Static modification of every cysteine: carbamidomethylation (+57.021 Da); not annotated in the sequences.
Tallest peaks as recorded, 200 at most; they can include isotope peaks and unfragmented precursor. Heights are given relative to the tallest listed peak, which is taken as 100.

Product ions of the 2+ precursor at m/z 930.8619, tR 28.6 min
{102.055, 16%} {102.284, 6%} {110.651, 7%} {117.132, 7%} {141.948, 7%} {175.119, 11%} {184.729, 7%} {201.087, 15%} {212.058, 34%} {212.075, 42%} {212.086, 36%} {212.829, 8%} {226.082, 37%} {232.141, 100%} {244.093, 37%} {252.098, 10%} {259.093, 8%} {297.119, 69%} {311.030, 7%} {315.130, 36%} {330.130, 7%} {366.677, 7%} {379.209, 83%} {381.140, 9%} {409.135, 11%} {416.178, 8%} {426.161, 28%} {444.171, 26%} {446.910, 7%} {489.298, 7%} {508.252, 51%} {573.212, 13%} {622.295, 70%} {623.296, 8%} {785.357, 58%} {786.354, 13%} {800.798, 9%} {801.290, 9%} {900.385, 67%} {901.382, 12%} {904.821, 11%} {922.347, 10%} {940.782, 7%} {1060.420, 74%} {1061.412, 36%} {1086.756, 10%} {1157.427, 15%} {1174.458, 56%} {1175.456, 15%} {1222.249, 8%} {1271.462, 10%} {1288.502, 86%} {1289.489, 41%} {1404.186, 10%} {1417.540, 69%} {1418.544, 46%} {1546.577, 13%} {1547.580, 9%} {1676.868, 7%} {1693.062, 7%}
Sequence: ENAEENNCDYNEFGR
ID confidence: high, 99%
Modified residues: only the fixed ones | Matched intensity: 76% | Observed mass: 1859.709 Da | Stretches of unproven order: E1-N2
Peak identities: 175.119 [y1], 232.141 [y2], 379.209 [y3], 508.252 [y4], 622.295 [y5], 785.357 [y6], 900.385 [y7], 1060.420 [y8], 1174.458 [y9], 1288.502 [y10], 1417.540 [y11], 1546.577 [y12], 244.093 [b2], 315.130 [b3], 444.171 [b4], 573.212 [b5], 1157.427 [y9-17], 800.798 [y13-17^2+], 226.082 [b2-18], 297.119 [b3-18], 426.161 [b4-18], 102.055 [a1], 416.178 [a4], 922.347 [prec-17^2+], 201.087 [AE internal], 259.093 [EE internal], 330.130 [AEE internal], 623.296 [y5 iso1], 786.354 [y6 iso1], 901.382 [y7 iso1], 1175.456 [y9 iso1], 1418.544 [y11 iso1], 1547.580 [y12 iso1]

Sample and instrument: This sample is of Homo sapiens origin. The digestion used trypsin. Acquired with HCD fragmentation.